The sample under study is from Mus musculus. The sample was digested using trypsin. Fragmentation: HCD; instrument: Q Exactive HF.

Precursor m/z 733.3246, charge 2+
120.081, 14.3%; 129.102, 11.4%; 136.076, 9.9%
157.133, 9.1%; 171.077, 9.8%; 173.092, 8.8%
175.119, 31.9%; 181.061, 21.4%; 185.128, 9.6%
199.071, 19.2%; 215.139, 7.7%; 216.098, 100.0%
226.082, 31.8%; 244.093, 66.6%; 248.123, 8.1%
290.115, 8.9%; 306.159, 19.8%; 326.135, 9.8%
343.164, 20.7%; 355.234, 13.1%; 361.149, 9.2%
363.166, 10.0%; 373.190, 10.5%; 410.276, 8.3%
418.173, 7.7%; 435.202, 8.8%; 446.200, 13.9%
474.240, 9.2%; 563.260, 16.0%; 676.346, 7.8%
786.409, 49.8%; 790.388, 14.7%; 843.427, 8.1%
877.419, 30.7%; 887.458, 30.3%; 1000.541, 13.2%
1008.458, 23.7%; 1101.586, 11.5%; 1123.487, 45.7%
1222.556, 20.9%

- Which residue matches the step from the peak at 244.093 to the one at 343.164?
  Measured gap 99.071 versus residue mass 99.068: a match to valine (V).

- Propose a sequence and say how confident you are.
  NEVDMSNIQEMR, 99%

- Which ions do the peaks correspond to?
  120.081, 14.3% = unassigned; 129.102, 11.4% = unassigned; 136.076, 9.9% = unassigned
157.133, 9.1% = unassigned; 171.077, 9.8% = unassigned; 173.092, 8.8% = unassigned
175.119, 31.9% = y(1); 181.061, 21.4% = unassigned; 185.128, 9.6% = unassigned
199.071, 19.2% = unassigned; 215.139, 7.7% = unassigned; 216.098, 100.0% = a(2)
226.082, 31.8% = b(2)-H2O; 244.093, 66.6% = b(2); 248.123, 8.1% = unassigned
290.115, 8.9% = unassigned; 306.159, 19.8% = y(2); 326.135, 9.8% = b(3)-NH3
343.164, 20.7% = b(3); 355.234, 13.1% = unassigned; 361.149, 9.2% = unassigned
363.166, 10.0% = unassigned; 373.190, 10.5% = unassigned; 410.276, 8.3% = unassigned
418.173, 7.7% = y(3)-NH3; 435.202, 8.8% = y(3); 446.200, 13.9% = unassigned
474.240, 9.2% = unassigned; 563.260, 16.0% = y(4); 676.346, 7.8% = y(5)
786.409, 49.8% = unassigned; 790.388, 14.7% = y(6); 843.427, 8.1% = unassigned
877.419, 30.7% = y(7); 887.458, 30.3% = unassigned; 1000.541, 13.2% = unassigned
1008.458, 23.7% = y(8); 1101.586, 11.5% = unassigned; 1123.487, 45.7% = y(9)
1222.556, 20.9% = y(10)

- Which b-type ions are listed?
  b2 and b3.

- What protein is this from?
  Dihydrolipoyllysine-residue succinyltransferase component of 2-oxoglutarate dehydrogenase complex, mitochondrial (Dlst, Q9D2G2), residues 253 to 264.

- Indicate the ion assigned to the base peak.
  The peak at m/z 216.098 is the ion a(2), which here means the first 2 residues (NE), charge 1+, minus CO.